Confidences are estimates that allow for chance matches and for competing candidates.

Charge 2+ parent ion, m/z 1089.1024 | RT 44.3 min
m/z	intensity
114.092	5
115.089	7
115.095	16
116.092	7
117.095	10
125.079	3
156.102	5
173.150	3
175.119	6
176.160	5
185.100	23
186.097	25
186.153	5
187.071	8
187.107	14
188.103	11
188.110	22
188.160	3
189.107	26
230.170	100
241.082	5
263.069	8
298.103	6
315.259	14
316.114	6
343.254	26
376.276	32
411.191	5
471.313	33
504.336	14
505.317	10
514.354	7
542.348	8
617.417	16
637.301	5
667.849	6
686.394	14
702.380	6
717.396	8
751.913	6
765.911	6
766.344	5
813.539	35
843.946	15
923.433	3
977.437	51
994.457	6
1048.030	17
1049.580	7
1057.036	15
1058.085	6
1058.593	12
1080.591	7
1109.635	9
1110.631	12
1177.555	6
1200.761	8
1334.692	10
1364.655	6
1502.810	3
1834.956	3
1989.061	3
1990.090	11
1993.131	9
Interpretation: [+229.1629]-LQAC[+57.0215]C[+57.0215]DK[+229.1629]PELQK[+229.1629] [75%]; or another sequence or form [25%]
Measured neutral mass: 2176.190 Da
Peak annotations:
230.170,intact tag
315.259,a1
343.254,b1
376.276,y1
471.313,b2
504.336,y2
514.354,a3
542.348,b3
617.417,y3
667.849,b7 2+
702.380,b4
977.437,b6
1080.591,precursor-NH3 2+
1200.761,y6
1334.692,b7
1834.956,y11

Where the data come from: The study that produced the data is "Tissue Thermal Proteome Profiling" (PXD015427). Organism(s): Rattus norvegicus. The peptides come from proteins digested with trypsin. These are HCD spectra acquired on Q Exactive.